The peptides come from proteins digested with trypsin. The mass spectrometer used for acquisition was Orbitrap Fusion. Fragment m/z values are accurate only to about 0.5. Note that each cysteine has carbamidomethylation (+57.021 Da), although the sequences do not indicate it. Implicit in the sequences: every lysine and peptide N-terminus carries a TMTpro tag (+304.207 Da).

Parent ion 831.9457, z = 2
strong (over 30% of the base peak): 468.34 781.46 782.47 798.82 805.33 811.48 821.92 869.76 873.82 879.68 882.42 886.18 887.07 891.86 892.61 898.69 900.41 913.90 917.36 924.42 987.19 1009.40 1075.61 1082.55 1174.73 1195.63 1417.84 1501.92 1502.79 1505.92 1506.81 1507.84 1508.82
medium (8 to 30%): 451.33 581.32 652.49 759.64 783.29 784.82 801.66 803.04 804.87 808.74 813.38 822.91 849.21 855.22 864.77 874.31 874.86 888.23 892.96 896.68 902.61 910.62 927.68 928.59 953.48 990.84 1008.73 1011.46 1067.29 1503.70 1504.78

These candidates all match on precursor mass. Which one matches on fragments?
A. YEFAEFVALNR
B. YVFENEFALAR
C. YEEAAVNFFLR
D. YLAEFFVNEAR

D, sequence YLAEFFVNEAR. b and y ions matched: 2 for A, 3 for B, 2 for C and 12 for D.

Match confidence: 99%
Annotated peaks:
m/z 882.42: y7
m/z 1011.46: y8 +E
m/z 1082.55: y9 +A
m/z 1195.63: y10 +L
m/z 468.34: b1 +Y
m/z 581.32: b2 +L
m/z 652.49: b3 +A
m/z 781.46: b4 +E
m/z 928.59: b5 +F
m/z 1075.61: b6 +F
m/z 1174.73: b7 +V
m/z 1417.84: b9 +NE
m/z 782.47: b4 isotope